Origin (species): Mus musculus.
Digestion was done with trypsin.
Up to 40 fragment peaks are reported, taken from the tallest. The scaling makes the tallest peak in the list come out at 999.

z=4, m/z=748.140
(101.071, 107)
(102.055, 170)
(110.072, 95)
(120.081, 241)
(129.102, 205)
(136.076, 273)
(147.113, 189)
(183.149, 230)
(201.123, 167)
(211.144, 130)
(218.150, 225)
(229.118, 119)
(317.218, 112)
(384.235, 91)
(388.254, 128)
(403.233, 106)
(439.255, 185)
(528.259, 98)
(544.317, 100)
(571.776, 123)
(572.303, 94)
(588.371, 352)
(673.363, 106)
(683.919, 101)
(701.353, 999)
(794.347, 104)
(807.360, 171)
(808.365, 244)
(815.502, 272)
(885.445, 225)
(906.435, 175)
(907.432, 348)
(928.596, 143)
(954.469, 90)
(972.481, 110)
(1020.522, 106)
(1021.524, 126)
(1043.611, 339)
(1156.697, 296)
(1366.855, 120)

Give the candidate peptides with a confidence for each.
RQVSTEPSSTSSSSSDPILDLNISLAVAK, near certain

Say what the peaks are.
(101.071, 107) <immonium Q>
(102.055, 170) <immonium E>
(110.072, 95) <unknown>
(120.081, 241) <unknown>
(129.102, 205) <y1-H2O>
(136.076, 273) <unknown>
(147.113, 189) <y1>
(183.149, 230) <PI-CO internal>
(201.123, 167) <y2-NH3>
(211.144, 130) <PI internal>
(218.150, 225) <y2>
(229.118, 119) <LD internal>
(317.218, 112) <y3>
(384.235, 91) <b3>
(388.254, 128) <y4>
(403.233, 106) <unknown>
(439.255, 185) <DPIL internal>
(528.259, 98) <b10-H2O++>
(544.317, 100) <unknown>
(571.776, 123) <b11-H2O++>
(572.303, 94) <unknown>
(588.371, 352) <y6>
(673.363, 106) <a6>
(683.919, 101) <y13++>
(701.353, 999) <b6>
(794.347, 104) <unknown>
(807.360, 171) <unknown>
(808.365, 244) <unknown>
(815.502, 272) <y8>
(885.445, 225) <b8>
(906.435, 175) <unknown>
(907.432, 348) <unknown>
(928.596, 143) <y9>
(954.469, 90) <b9-H2O>
(972.481, 110) <b9>
(1020.522, 106) <unknown>
(1021.524, 126) <unknown>
(1043.611, 339) <y10>
(1156.697, 296) <y11>
(1366.855, 120) <y13>

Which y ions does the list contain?
y1, y2, y3, y4, y6, y8, y9, y10, y11 and y13.